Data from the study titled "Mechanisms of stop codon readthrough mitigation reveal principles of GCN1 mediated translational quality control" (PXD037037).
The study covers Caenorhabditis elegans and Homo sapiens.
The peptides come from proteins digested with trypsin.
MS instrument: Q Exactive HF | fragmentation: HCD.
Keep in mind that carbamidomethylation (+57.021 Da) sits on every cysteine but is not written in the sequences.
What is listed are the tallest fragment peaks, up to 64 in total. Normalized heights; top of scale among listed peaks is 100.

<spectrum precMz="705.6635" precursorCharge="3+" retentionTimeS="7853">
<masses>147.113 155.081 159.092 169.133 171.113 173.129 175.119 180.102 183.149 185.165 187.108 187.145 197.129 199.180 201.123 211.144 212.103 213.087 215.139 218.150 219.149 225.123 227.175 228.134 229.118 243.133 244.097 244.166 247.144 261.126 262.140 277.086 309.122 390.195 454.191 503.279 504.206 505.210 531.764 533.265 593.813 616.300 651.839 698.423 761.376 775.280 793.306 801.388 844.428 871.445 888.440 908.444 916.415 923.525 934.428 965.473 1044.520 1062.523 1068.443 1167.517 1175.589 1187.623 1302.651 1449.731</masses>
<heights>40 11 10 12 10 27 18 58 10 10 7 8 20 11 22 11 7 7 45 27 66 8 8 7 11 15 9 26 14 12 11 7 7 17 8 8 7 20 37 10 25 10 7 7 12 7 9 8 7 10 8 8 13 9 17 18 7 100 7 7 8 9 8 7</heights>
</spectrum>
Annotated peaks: {"y1 +K": 147.11, "y2 +D": 262.14, "y4 +RD": 533.27, "y6 +LD": 761.38, "y7 +F": 908.44, "y8 +G": 965.47, "y9 +P": 1062.52, "y9(2+)": 531.76, "y10 +L": 1175.59, "b2 +LM[Oxidation]": 261.13, "b7": 793.31, "y9-18": 1044.52, "b2-64": 197.13, "b7-18": 775.28}
Call: LM[Oxidation]ESDNSFLPGFLDRDDK, confident
Modified residues: oxidation on M2
Chemical formula: C91H139N23O33S
Calculated mass: 2113.9626 Da
Precursor error: +2.9 ppm
Bond coverage: 10 of 17
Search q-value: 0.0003
Precursor neutral mass: 2113.969 Da
Residues whose order the peaks leave open: L1-M2, E3-S7, L13-D14, R15-D16